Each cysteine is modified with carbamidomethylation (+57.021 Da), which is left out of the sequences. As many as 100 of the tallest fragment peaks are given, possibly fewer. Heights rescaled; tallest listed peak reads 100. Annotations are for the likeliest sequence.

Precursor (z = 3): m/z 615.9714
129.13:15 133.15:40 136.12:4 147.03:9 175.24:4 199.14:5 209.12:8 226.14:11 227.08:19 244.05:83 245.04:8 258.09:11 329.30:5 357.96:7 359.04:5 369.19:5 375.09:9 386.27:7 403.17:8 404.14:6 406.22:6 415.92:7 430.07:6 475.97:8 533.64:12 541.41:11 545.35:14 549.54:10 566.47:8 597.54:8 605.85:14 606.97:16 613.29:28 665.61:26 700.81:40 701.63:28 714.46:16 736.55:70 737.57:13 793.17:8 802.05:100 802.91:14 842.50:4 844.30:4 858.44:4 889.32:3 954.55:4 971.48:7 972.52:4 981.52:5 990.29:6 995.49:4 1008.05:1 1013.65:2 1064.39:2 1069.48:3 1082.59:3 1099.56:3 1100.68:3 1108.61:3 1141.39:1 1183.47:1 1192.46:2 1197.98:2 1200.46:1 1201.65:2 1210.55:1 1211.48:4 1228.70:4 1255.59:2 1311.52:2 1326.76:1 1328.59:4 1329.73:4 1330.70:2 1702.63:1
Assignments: y1-H2O or y2-H2O^2 (129.13), y1 (147.03), b2-H2O (226.14), b2-NH3 (227.08), b2 (244.05), y2-NH3 (258.09), b3 (375.09), y3-NH3 (386.27), y3 (403.17), y9-H2O^2 (541.41), b10^2 (566.47), y10-H2O^2 (605.85), y5 (613.29), y11^2 or b12^2 (665.61), y12^2 (700.81), y6 (714.46), y13^2 (736.55), y14^2 (802.05), y7 (842.50), y8-NH3 (954.55), y8 (971.48), y8 iso1 (972.52), y9-NH3 (1082.59), y9 (1099.56), y9 iso1 (1100.68), y10 (1228.70)
Sequence: DQMAATEQEKTPLQQK
P(correct): 0.99
Close rivals: -
PTMs: none
Precursor mass error: -0.8 ppm
Order not fixed by the main ion series: D1-Q2, A5-T6, P12-L13

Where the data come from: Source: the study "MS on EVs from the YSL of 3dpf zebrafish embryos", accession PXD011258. Sample from Danio rerio. Embryos dissociated with collagenase I; exosomes isolated from supernatant by ultracentrifugation; GFP-trap enrichment; nanoLC C18 100 min gradient on Orbitrap Fusion, HCD with ion trap MS2. Experimental condition: material: extracellular vesicles. Digest: trypsin. MS2 spectra: HCD, acquired on LTQ Orbitrap. Fragment masses are of low resolution, good to about 0.5 m/z.